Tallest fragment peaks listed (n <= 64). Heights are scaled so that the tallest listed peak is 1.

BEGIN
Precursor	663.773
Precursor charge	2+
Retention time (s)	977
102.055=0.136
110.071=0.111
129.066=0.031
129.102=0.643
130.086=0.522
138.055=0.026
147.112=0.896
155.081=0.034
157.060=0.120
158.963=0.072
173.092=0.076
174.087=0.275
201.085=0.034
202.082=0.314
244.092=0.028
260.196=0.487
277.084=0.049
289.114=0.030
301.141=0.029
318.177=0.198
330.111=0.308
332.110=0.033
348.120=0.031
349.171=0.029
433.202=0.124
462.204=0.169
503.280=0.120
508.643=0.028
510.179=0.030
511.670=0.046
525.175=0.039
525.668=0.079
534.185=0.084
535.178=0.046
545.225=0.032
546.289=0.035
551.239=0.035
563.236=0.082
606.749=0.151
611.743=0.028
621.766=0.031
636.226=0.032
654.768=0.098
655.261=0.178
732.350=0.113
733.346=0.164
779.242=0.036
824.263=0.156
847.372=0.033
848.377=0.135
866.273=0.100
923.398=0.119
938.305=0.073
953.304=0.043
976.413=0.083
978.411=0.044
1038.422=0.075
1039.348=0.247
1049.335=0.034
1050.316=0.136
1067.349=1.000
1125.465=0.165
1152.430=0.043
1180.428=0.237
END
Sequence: NSSDC(+45.99)RDNEIK
Estimated confidence: 98%
Modified residues: methylthio (MMTS) blocking on C5
Elemental formula: C49H83N17O22S2
Share of listed intensity explained: 74%
Cleavages seen: 8 of 10
Taxon: Homo sapiens
Order not shown by the fragments: C5-D7
Ions assigned: 102.055: E immonium, 129.102: y1-18, 130.086: y1-17, 147.112: y1, 174.087: a2, 202.082: b2, 244.092: NE internal, 260.196: y2, 289.114: b3, 301.141: y5-17^2, 462.204: y7^2, 503.280: y4, 525.175: b9-18^2, 525.668: b9-17^2, 534.185: b9^2, 563.236: y9^2, 606.749: y10^2, 654.768: precursor-18^2, 655.261: precursor-17^2, 824.263: b7, 923.398: y7, 938.305: b8, 1038.422: y8, 1039.348: a9, 1049.335: b9-18, 1050.316: b9-17, 1067.349: b9, 1125.465: y9, 1152.430: a10, 1180.428: b10

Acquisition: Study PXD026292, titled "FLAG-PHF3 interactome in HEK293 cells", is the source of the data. The sample derives from Homo sapiens. The study identifies PHF3 as a reader of the phosphorylated RNA polymerase II C-terminal domain and a regulator of transcription and mRNA stability. This dataset maps the PHF3 interactome: FLAG-tagged PHF3 was transiently expressed in HEK293T cells and immunoprecipitated with anti-FLAG beads, with empty-vector immunoprecipitations as controls, across several independent experiments. Recorded for this sample: strain: HEK293T; material: cells (anti-FLAG immunoprecipitate); time: 48 h after transfection; extract: glycine eluate, trypsin digest. Digest: trypsin. Tandem mass spectra were obtained on Q Exactive by means of HCD fragmentation.